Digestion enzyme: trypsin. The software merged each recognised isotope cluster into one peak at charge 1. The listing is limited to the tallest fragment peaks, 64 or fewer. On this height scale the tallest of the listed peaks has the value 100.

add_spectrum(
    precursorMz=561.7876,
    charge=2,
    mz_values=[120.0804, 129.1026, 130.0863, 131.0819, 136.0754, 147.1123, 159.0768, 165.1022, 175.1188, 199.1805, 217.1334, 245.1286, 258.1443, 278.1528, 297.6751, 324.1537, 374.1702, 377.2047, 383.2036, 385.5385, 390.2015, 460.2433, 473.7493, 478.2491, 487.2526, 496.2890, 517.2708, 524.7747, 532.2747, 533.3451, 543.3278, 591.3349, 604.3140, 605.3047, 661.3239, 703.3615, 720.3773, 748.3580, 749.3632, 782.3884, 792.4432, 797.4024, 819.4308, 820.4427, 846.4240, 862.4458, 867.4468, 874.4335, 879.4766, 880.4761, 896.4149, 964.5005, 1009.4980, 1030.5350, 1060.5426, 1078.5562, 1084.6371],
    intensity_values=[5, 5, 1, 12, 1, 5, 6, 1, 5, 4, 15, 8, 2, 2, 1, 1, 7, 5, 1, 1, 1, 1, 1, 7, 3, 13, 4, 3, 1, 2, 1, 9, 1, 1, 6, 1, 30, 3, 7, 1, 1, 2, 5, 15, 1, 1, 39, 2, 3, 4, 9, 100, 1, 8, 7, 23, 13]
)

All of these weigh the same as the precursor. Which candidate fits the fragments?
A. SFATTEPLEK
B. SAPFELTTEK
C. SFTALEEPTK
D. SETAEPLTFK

Candidate B. Totals of matched b and y ions: 1 for A, 8 for B, 1 for C and 1 for D.

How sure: confident, 99%
Identified fragments:
147.1123  y(1)
377.2047  y(3)
478.2491  y(4)
591.3349  y(5)
720.3773  y(6)
867.4468  y(7)
964.5005  y(8)
159.0768  b(2)
129.1026  y(1)-H2O
130.0863  y(1)-NH3
258.1443  y(2)-H2O
460.2433  y(4)-H2O
473.7493  y(8)-H2O²⁺
131.0819  a(2)
217.1334  PF-CO internal
245.1286  PF internal
374.1702  PFE internal
390.2015  FEL internal
487.2526  PFEL internal
120.0804  imm F